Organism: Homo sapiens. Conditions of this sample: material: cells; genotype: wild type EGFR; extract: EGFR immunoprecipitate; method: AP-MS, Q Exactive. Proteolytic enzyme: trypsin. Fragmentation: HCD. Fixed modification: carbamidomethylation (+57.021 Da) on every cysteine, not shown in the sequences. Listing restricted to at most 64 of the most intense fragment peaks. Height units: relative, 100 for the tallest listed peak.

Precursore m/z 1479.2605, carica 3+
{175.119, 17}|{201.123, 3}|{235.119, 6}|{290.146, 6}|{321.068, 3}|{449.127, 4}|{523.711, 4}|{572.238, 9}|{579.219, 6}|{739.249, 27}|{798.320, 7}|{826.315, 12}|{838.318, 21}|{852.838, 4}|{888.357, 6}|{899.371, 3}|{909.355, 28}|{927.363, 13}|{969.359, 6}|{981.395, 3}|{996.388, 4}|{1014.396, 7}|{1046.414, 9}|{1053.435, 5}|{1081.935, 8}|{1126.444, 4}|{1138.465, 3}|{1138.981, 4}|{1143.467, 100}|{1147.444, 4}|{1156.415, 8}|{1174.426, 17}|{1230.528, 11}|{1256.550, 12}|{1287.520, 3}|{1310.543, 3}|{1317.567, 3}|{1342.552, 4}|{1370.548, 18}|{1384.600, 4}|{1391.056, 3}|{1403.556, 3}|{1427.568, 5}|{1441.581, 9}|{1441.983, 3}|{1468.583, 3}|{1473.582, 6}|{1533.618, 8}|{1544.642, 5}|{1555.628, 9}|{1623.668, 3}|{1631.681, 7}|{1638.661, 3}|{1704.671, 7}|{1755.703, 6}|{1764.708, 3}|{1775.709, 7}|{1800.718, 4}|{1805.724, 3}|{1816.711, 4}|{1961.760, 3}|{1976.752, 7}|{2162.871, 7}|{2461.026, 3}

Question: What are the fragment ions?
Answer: 175.119 [y1], 290.146 [y2], 579.219 [y4], 739.249 [y5], 838.318 [y6], 909.355 [y7], 1046.414 [y8], 523.711 [y8++], 1143.467 [y9], 572.238 [y9++], 1256.550 [y10], 1384.600 [y11], 1544.642 [y12], 1704.671 [y13], 852.838 [y13++], 1775.709 [y14], 888.357 [y14++], 981.395 [y15++], 2162.871 [y18], 1081.935 [y18++], 1230.528 [y21++], 1310.543 [y22++], 1533.618 [y26++], 1631.681 [y28++], 1805.724 [y31++], 826.315 [b7], 927.363 [b8], 1014.396 [b9], 1174.426 [b10], 1370.548 [b12], 1427.568 [b13], 1555.628 [b14], 1816.711 [b16], 1976.752 [b17], 1126.444 [y9-NH3], 996.388 [b9-H2O], 1156.415 [b10-H2O], 1638.661 [b15-H2O], 1755.703 [b31-NH3++], 201.123 [a2], 798.320 [a7], 899.371 [a8], 1342.552 [a12], 1473.582 [parent-NH3+++], 235.119 [int(PH)], 321.068 [int(CC)], 449.127 [int(CCQ)]

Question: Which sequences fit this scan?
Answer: DIGCDQHTSCPVGQTCCPSLGGSWACCQLPHAVCCEDR
Conf.: 0.99

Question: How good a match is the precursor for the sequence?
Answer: The theoretical value, m/z 1479.2579, yields a relative error of +1.7 ppm.

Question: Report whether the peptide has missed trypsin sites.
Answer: No, none.

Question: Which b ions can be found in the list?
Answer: b7, b8, b9, b10, b12, b13, b14, b16 and b17.

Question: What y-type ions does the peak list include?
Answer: y1, y2, y4, y5, y6, y7, y8, y9, y10, y11, y12, y13, y14, y15, y18, y21, y22, y26, y28 and y31.